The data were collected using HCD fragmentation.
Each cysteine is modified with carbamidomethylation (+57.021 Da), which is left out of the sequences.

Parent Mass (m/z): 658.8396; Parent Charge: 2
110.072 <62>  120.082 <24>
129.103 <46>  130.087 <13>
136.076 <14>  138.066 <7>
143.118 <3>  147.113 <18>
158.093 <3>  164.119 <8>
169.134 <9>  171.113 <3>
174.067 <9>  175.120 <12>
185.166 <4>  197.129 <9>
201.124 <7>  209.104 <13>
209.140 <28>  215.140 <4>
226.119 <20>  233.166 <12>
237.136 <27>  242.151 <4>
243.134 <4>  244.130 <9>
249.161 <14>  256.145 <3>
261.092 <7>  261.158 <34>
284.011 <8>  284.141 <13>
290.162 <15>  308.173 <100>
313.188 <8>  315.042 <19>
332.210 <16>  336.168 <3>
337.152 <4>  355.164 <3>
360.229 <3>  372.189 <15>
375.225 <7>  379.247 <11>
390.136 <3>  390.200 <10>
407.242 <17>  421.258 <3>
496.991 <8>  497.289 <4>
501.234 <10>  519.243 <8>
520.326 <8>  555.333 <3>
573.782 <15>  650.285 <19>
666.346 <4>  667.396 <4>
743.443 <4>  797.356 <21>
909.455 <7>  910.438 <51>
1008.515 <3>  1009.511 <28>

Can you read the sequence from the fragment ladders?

The precursor at m/z 658.8396 with charge 2+ has a neutral mass of 1315.665 Da.

The y series is read from the C-terminus and starts from water plus a proton (19.018):
y1 147.113: +128.095 = K
y2 261.158: +114.045 = N
y3 390.200: +129.042 = E
y4 519.243: +129.043 = maybe E
y5 650.285: +131.042 = M
y6 797.356: +147.071 = F
y7 910.438: +113.082 = L/I
y8 1009.511: +99.073 = V
Step from the last y ion to MH+: 307.16 = a gap of unknown composition

The b ions, taken from the N-terminus, build up from a proton (1.007):
b2 171.113: +170.106 = a gap, perhaps A + V, or G + L/I
b3 308.173: +137.060 = H
b4 407.242: +99.069 = V
b5 520.326: +113.084 = L/I
b6 667.396: +147.070 = F

What the steps support is [170.106]HVLFM[129.043]ENK; they leave the rest open. Mass does not tell L from I, so L stands for either.

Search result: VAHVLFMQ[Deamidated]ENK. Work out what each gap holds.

Gap 170.106 -> VA (170.106)
Gap 129.043 -> Q[Deamidated] (129.043)
The peptide's calculated mass is 1315.659 Da.

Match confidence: 99%
Peak labels: 308.173 (b3); 110.072 (immonium H); 910.438 (y7); 129.103 (y1-H2O); 261.158 (y2); 1009.511 (y8); 209.140 (internal-HV-CO); 237.136 (internal-HV); 120.082 (immonium F); 797.356 (y6); 650.285 (y5); 147.113 (y1); 407.242 (b4); 290.162 (b3-H2O); 573.782 (y9^2); 372.189 (y3-H2O); 130.087 (y1-NH3); 209.104 (internal-AH); 379.247 (a4); 390.200 (y3); 501.234 (y4-H2O); 244.130 (y2-NH3); 519.243 (y4); 520.326 (b5); 261.092 (internal-MQ[Deamidated]); 667.396 (b6); 497.289 (internal-HVLF); 143.118 (a2); 360.229 (internal-VLF); 171.113 (b2); 421.258 (internal-AHVL); 390.136 (internal-MQ[Deamidated]E)